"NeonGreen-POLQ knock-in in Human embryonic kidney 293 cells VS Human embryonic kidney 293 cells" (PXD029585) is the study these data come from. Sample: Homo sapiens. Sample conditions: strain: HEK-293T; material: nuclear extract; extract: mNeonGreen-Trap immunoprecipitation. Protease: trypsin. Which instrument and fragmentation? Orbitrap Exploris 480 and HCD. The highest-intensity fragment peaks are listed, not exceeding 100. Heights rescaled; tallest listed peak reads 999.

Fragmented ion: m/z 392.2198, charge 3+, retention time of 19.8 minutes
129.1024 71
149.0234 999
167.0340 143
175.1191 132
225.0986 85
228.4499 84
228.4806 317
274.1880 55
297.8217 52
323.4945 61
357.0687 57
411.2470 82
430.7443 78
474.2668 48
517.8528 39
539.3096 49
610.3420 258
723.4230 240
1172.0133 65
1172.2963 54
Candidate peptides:
1. LNSHLAQHVR (confidence 0.99)
Chemical formula: C50H83N19O14
Monoisotopic mass: 1173.6367 Da
Explained intensity: 32%
Protein match: Zinc finger and SCAN domain-containing protein 26 (ZSCAN26, Q16670)
Position in protein: 433-442
Organism: Homo sapiens
Fragment annotation:
m/z 175.1191: y1
m/z 274.1880: y2
m/z 411.2470: y3
m/z 430.7443: y7^2+
m/z 474.2668: y8^2+
m/z 539.3096: y4
m/z 610.3420: y5
m/z 723.4230: y6